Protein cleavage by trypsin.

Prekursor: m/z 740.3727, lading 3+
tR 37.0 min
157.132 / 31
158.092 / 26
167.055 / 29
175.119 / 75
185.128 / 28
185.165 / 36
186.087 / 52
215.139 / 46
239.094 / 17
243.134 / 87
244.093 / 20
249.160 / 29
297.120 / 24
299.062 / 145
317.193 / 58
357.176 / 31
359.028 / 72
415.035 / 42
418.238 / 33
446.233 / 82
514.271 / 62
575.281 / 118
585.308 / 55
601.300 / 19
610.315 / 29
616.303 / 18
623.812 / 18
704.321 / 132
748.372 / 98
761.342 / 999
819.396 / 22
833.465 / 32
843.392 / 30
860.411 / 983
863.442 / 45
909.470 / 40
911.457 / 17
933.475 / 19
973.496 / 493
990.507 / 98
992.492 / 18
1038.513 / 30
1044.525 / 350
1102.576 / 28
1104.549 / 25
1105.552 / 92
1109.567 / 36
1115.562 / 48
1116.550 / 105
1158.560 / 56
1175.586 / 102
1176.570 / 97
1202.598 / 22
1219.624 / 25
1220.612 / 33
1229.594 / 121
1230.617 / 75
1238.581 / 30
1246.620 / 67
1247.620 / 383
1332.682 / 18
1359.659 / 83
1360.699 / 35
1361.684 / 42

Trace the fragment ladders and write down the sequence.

Precursor m/z = 740.3727, charge = 3+, neutral mass = 2218.096 Da.

y series | from C-terminus | start H2O + H+ (19.018):
y1 175.119: +156.101 = R
y3 317.193: +142.074 = maybe A + A
y4 446.233: +129.040 = E
y5 575.281: +129.048 = E
y6 704.321: +129.040 = E
y7 761.342: +57.021 = G
y8 860.411: +99.069 = V
y9 973.496: +113.085 = L/I
y10 1044.525: +71.029 = A
y11 1115.562: +71.037 = A
y12 1229.594: +114.032 = N
Interval from the last y ion to the full peptide (MH+): 989.51 = an unassigned stretch

b series from the N-terminal end, starting value H+ (1.007):
b ion 514.271: +513.264 = an unassigned stretch
b ion 585.308: +71.037 = A
b ion 748.372: +163.064 = Y
b ion 990.507: +242.135 = possibly E + L/I, or K + N
b ion 1104.549: +114.042 = N
b ion 1175.586: +71.037 = A
b ion 1246.620: +71.034 = A

The steps fix <513.264>AY<242.135>NAALVGEEE<142.074>R, where a mass stands for residues that they leave open. L is written for L/I.

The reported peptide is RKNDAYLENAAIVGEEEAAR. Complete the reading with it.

513.264 Da is RKND, whose residues add up to 513.266.
242.135 Da is LE, whose residues add up to 242.127.
142.074 Da is AA, whose residues add up to 142.074.
The whole peptide comes to 2218.098 Da, against 2218.096 measured.

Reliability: confident
Ion assignments:
- 157.132: internal-AI-CO
- 158.092: y1-NH3
- 175.119: y1
- 185.128: internal-AI
- 186.087: internal-NA
- 215.139: internal-LE-CO
- 243.134: internal-LE
- 244.093: internal-EN
- 317.193: y3
- 357.176: internal-LEN
- 446.233: y4
- 514.271: b4
- 575.281: y5
- 585.308: b5
- 623.812: b11++
- 704.321: y6
- 748.372: b6
- 761.342: y7
- 843.392: y8-NH3
- 860.411: y8
- 973.496: y9
- 990.507: b8
- 1044.525: y10
- 1104.549: b9
- 1115.562: y11
- 1158.560: b10-NH3
- 1175.586: b10
- 1229.594: y12
- 1246.620: b11